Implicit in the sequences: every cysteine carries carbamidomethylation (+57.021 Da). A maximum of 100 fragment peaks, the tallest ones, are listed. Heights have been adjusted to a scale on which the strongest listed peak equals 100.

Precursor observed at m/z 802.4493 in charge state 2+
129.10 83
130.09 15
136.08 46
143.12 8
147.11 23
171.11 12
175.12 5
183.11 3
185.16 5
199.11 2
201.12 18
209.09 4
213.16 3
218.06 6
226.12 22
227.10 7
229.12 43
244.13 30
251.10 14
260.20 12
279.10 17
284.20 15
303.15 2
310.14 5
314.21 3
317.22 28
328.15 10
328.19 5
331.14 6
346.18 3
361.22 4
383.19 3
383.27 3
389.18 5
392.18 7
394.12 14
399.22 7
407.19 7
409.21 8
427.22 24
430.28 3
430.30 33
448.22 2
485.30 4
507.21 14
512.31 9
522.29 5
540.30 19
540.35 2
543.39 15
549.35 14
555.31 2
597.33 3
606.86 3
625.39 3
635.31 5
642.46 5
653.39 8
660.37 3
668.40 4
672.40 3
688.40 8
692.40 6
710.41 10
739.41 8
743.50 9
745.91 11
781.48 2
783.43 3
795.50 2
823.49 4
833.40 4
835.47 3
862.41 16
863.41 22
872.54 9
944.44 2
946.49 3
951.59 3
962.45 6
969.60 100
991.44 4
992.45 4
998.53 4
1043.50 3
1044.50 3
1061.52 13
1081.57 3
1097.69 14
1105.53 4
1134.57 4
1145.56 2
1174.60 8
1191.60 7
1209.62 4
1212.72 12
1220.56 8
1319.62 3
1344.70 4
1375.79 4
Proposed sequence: IDYDKPETVILGLK (confidence 0.99)
Calculated monoisotopic mass: 1602.8869 Da
Precursor mass error: -1.8 ppm
Measured neutral mass: 1602.884 Da
Order not fixed by the main ion series: none
Identified fragments:
mz,ion
129.10,y1-H2O
130.09,y1-NH3
136.08,imm. Y
143.12,internal LG-CO
147.11,y1
171.11,internal LG
185.16,internal VI-CO
199.11,internal PE-CO
201.12,a2
209.09,internal PE-H2O
213.16,internal VI
227.10,internal PE
229.12,b2
244.13,internal DK
251.10,internal DY-CO
260.20,y2
279.10,internal DY
284.20,internal ILG
310.14,internal PET-H2O
314.21,internal TVI
317.22,y3
328.15,internal PET
383.27,internal VILG
392.18,b3
394.12,internal DYD
407.19,internal YDK
427.22,internal PETV
430.30,y4
485.30,y9++
507.21,b4
540.30,internal PETVI
540.35,y10-H2O++
543.39,y5
549.35,y10++
606.86,y11++
635.31,b5
642.46,y6
653.39,internal PETVIL
688.40,y12++
743.50,y7
745.91,y13++
872.54,y8
944.44,b8-H2O
951.59,y9-H2O
962.45,b8
969.60,y9
1043.50,b9-H2O
1044.50,b9-H2O iso1
1061.52,b9
1097.69,y10
1174.60,b10
1212.72,y11
1344.70,b12
1375.79,y12

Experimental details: The sample was sourced from Homo sapiens. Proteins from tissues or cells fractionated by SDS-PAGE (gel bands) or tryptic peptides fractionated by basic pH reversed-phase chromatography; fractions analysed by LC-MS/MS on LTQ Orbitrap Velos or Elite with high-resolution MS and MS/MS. Sample details: clinical group: histologically normal; time: adult; material: retina; extract: basic reversed-phase peptide fractionation; method: basic reversed-phase fractionation, LTQ Orbitrap Elite; fraction: 14. The proteins were cleaved with trypsin. Fragmentation = HCD.